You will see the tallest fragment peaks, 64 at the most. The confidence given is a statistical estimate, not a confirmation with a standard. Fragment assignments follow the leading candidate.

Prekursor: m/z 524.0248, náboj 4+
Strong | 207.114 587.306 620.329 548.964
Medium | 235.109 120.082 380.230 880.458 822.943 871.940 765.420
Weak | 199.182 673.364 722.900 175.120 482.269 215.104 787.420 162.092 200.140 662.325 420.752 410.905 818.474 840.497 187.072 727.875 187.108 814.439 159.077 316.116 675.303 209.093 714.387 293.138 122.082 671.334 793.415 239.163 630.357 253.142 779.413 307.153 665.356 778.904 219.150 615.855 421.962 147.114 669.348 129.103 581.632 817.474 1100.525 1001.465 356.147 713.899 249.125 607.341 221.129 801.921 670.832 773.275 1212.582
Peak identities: [(175.12, "y1"), (380.23, "y6++"), (615.86, "y10++"), (410.91, "y10+++"), (673.36, "y11++"), (722.90, "y12++"), (482.27, "y12+++"), (787.42, "y13++"), (822.94, "y14++"), (548.96, "y14+++"), (880.46, "y15++"), (587.31, "y15+++"), (620.33, "y16+++"), (669.35, "y17+++"), (235.11, "b2"), (607.34, "y10-NH3++"), (713.90, "y12-H2O++"), (714.39, "y12-NH3++"), (778.90, "y13-NH3++"), (871.94, "y15-NH3++"), (207.11, "a2"), (159.08, "internal-DA-CO"), (187.07, "internal-DA"), (187.11, "internal-VS"), (215.10, "internal-VD"), (316.12, "internal-DAE"), (120.08, "immonium F")]
Peptide matches:
1. SFVDAEVDVTRDIVSRER: high
Modifications: none | Elemental formula: C88H145N27O32 | Precursor mass error: +7.3 ppm | Share of listed intensity explained: 78% | Bonds covered: 10 of 17 | Protein match: Parafibromin (CDC73, Q6P1J9) | Protein positions: 212-229 | Protein's organism: Homo sapiens | Precursor neutral mass: 2092.070 Da | Order taken from the database: V9-D12, I13-E17

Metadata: The sample originates from Homo sapiens. Enzyme used for proteolysis: trypsin. The method of fragmentation was HCD.